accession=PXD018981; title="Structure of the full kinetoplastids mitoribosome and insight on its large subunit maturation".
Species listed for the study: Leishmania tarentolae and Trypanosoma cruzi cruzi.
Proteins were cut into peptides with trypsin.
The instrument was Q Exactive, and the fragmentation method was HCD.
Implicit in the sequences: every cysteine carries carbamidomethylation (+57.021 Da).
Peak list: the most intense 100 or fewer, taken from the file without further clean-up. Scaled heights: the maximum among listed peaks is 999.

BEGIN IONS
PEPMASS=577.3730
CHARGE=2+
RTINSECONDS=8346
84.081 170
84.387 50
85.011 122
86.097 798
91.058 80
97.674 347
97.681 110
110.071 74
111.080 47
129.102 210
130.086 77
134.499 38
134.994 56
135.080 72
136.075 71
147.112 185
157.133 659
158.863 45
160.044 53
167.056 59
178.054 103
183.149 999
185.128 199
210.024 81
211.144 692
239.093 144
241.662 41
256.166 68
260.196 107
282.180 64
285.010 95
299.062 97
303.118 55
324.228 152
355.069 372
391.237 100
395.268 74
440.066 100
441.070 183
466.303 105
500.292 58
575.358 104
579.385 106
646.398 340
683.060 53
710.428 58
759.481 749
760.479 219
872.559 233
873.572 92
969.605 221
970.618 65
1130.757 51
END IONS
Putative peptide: ALPLLAALMLK, 0.99
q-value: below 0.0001
From protein: Uncharacterized protein (LtaPh_3549900, A0A640KU21)
Residues: 615-625
Ion assignments:
147.112: y(1)
260.196: y(2)
391.237: y(3)
575.358: y(5)
646.398: y(6)
759.481: y(7)
872.559: y(8)
185.128: b(2)
282.180: b(3)
395.268: b(4)
579.385: b(6)
129.102: y(1)-H2O
130.086: y(1)-NH3
157.133: a(2)
183.149: internal LP-CO
211.144: internal LP
256.166: internal LAA
324.228: internal LPL
466.303: internal PLLAA
84.081: immonium K-NH3
86.097: immonium L/I
760.479: y(7) iso1